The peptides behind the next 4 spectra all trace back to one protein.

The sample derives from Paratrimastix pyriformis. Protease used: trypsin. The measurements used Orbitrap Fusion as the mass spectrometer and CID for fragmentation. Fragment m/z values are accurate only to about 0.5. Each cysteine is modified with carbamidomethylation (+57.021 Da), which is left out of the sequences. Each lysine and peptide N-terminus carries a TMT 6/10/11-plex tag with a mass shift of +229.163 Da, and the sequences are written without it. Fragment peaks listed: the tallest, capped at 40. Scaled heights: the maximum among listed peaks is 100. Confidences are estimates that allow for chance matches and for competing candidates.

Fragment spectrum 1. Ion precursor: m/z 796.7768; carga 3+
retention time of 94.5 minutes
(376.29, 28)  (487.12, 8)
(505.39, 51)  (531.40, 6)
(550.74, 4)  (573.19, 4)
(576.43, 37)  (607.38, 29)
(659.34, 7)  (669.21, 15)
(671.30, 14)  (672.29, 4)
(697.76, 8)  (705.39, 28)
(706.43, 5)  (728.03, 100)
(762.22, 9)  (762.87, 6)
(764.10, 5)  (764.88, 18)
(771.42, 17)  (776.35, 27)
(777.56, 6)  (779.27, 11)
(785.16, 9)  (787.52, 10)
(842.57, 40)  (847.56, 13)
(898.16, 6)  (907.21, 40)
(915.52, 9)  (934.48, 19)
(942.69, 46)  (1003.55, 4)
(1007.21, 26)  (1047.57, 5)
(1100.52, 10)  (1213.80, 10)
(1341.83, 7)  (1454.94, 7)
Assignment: STLQQQGQLQLSAAEAEK
Reliability: firm, 99%
Peak identities: y1 (376.29), y2 (505.39), b3 (531.40), y3 (576.43), b9++ (607.38), b4 (659.34), b10++ (671.30), y4 (705.39), y4 iso1 (706.43), b11++ (728.03), b12++ (771.42), y5 (776.35), b5 (787.52), b14++ (842.57), y6 (847.56), b15-H2O++ (898.16), b15++ (907.21), b6 (915.52), y7 (934.48), b16++ (942.69), b17++ (1007.21), y8 (1047.57), b8 (1100.52), b9 (1213.80), b10 (1341.83), b11 (1454.94)

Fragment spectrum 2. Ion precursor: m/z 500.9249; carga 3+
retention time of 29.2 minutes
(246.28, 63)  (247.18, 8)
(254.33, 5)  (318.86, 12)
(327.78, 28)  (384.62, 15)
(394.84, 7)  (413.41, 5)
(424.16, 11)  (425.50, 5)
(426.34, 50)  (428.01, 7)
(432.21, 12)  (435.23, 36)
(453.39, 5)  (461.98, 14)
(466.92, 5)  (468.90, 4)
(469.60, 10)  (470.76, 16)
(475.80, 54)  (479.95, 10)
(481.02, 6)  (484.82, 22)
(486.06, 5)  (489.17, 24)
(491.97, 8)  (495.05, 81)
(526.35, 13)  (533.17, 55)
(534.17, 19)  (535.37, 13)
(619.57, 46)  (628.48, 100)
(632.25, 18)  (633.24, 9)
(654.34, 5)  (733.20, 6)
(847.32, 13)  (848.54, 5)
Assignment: GHTENTVTADAR
Reliability: firm, 99%
Peak identities: b4++ (327.78), b5++ (384.62), b2 or y8++ (424.16), b6-H2O++ (426.34), y4 (432.21), b6++ (435.23), b7-H2O++ (475.80), b7++ (484.82), y9++ (489.17), precursor-H2O+++ (495.05), b8-H2O++ (526.35), y5 (533.17), y5 iso1 (534.17), b10++ (628.48), y6 (632.25), y6 iso1 (633.24), b4 (654.34), y7 (733.20), y8 (847.32)

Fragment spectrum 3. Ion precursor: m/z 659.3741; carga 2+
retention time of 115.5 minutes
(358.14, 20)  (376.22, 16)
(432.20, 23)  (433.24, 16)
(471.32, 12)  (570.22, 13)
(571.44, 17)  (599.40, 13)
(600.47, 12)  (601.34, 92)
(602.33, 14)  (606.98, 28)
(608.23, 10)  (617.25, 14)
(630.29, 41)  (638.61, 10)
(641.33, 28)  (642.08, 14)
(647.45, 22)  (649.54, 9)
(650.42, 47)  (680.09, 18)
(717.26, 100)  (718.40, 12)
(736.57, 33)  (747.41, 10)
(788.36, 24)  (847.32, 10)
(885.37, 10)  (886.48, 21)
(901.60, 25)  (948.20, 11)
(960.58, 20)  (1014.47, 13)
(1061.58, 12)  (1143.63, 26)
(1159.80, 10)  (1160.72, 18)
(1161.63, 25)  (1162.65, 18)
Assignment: QLMDALLER
Reliability: firm, 99%
Peak identities: b1 (358.14), b2 (471.32), y5 (601.34), precursor-H2O++ (650.42), b4 (717.26), b4 iso1 (718.40), b5 (788.36), y7 (847.32), b6 (901.60), y8 (960.58), b7 (1014.47), b8 (1143.63)

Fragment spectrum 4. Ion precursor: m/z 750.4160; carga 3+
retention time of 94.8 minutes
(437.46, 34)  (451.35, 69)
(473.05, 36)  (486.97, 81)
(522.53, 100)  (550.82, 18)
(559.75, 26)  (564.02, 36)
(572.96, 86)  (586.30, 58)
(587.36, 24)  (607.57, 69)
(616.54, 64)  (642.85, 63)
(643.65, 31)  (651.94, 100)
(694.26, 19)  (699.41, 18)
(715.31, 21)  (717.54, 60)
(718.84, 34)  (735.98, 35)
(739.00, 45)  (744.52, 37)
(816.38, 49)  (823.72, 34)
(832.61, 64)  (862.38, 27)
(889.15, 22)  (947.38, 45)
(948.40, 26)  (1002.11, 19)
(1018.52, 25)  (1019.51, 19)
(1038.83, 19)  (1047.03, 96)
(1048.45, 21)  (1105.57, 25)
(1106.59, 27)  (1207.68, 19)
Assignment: KANEAATSAMTELGQLR
Reliability: firm, 99%
Peak identities: b4++ (451.35), y4 (473.05), b5++ (486.97), b6++ (522.53), b7++ (572.96), y5 (586.30), b8++ (616.54), b9++ (651.94), y6 (715.31), b10++ (717.54), y7 (816.38), b12++ (832.61), b13++ (889.15), y8 (947.38), y8 iso1 (948.40), y9 (1018.52), y9 iso1 (1019.51), y10 (1105.57)

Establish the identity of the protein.
Uncharacterized protein (PAPYR_5296, A0ABQ8UHS0).